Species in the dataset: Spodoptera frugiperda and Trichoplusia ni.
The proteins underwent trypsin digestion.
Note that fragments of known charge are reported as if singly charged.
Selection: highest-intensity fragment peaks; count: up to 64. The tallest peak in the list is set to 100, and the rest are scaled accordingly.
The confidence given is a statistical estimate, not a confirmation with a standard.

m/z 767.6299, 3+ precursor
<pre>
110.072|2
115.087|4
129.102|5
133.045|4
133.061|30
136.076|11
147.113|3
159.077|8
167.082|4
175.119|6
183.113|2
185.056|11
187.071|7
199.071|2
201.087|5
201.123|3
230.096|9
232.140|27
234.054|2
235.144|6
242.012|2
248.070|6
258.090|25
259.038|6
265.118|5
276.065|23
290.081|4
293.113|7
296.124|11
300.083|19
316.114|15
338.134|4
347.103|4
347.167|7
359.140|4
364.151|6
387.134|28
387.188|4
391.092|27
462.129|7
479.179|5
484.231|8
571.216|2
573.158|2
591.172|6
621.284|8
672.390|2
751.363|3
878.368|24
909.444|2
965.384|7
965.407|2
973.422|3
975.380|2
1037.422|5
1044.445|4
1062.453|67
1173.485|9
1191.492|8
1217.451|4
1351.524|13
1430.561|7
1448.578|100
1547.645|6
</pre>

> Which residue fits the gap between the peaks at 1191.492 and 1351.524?
The difference is 160.032, which corresponds to cysteine (C) with carbamidomethylation, residue mass 160.031.

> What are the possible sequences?
1) DC(+57.02)DAEYVPC(+57.02)EPSPC(+57.02)HHDGR, 99%

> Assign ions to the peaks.
175.119 [y1], 232.140 [y2], 347.167 [y3], 484.231 [y4], 621.284 [y5], 878.368 [y7], 965.407 [y8], 1062.453 [y9], 1191.492 [y10], 1351.524 [y11], 1448.578 [y12], 1547.645 [y13], 276.065 [b2], 391.092 [b3], 462.129 [b4], 591.172 [b5], 1044.445 [y9-18], 1173.485 [y10-18], 1430.561 [y12-18], 573.158 [b5-18], 248.070 [a2], 159.077 [internal DA-28], 187.071 [internal DA], 201.087 [internal AE], 230.096 [internal PC(+57.02)-28], 258.090 [internal PC(+57.02)], 265.118 [internal EY-28], 290.081 [internal C(+57.02)E], 293.113 [internal EY], 316.114 [internal DAE], 347.103 [internal C(+57.02)DA], 364.151 [internal AEY], 387.134 [internal PC(+57.02)E], 479.179 [internal DAEY], 571.216 [internal PC(+57.02)EPS], 110.072 [imm(H)], 133.045 [imm(C(cam))], 136.076 [imm(Y)]

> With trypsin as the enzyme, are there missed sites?
It has none.